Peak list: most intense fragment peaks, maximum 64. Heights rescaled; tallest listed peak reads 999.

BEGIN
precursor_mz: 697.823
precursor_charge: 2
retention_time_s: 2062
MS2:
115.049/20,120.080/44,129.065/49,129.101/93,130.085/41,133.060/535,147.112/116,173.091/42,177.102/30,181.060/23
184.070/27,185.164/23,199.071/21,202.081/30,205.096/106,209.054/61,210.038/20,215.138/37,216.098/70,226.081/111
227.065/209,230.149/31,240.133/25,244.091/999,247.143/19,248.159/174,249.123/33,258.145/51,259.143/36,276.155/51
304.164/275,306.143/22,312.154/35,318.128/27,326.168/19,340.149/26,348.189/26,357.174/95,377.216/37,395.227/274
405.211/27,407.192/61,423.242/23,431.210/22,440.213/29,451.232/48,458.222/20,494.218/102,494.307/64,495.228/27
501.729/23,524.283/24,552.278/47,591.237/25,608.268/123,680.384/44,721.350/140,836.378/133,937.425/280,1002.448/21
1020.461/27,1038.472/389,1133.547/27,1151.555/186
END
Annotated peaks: y1 +K = 147.112, y2 +E = 276.155, y3 +M = 407.192, y5 +NS = 608.268, y6 +L = 721.350, y7 +D = 836.378, y8 +T = 937.425, y9 +T = 1038.472, y10 +L = 1151.555, b2 +DQ = 244.091, b3 +L = 357.174, b4 +T = 458.222, y1-H2O = 129.101, y1-NH3 = 130.085, y2-H2O = 258.145, y5-NH3 = 591.237, y9-H2O = 1020.461, y10-H2O = 1133.547, b2-H2O = 226.081, b2-NH3 = 227.065, b3-NH3 = 340.149, b4-H2O = 440.213, a2 = 216.098, internal NS-H2O = 184.070, internal NS = 202.081, internal LT = 215.138, internal TTD = 318.128, internal LTTD = 431.210
Hits:
1. DQLTTDLNSMEK (99%)
PTMs: none | Elemental formula: C56H95N15O24S | Matched intensity: 59% | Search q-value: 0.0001 | Protein: Transforming acidic coiled-coil-containing protein 3 (TACC3, Q9Y6A5) | Location: 709-720 | Observed mass: 1393.631 Da

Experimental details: The sample originates from Homo sapiens. Proteolytic enzyme: trypsin. These are HCD spectra acquired on Orbitrap Exploris 480.